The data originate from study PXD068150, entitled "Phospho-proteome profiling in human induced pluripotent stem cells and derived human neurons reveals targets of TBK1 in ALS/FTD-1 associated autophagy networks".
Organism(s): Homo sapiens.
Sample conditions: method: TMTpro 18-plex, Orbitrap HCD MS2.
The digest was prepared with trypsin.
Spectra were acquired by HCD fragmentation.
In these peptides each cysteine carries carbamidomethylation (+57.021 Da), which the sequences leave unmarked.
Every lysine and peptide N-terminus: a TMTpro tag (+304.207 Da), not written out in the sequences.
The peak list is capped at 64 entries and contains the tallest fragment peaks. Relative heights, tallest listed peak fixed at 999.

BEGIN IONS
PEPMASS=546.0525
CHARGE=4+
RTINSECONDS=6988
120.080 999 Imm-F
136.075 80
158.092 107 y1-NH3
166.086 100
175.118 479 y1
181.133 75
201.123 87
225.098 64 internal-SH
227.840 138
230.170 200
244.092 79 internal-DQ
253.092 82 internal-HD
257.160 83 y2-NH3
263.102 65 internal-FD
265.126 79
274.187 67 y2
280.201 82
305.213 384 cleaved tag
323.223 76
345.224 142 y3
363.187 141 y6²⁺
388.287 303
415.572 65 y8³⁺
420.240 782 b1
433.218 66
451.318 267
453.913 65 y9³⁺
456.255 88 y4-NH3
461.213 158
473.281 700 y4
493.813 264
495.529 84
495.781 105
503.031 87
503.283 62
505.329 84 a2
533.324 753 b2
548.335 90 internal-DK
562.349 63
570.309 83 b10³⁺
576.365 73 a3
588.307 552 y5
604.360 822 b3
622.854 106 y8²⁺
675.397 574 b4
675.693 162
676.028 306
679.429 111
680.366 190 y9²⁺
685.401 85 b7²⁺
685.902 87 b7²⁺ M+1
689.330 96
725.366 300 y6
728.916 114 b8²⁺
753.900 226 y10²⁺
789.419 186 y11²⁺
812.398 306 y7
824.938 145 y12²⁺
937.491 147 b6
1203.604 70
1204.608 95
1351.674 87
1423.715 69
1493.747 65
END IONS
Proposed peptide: DLAAFDKSHDQAVR
Estimated probability: 99%
Alternatives: none
Modified residues: only the fixed ones
Molecular formula: C83[13C]14H155N23[15N]4O29
Mass error: -1.2 ppm
Share of listed intensity explained: 73%
Bond coverage: 13 of 13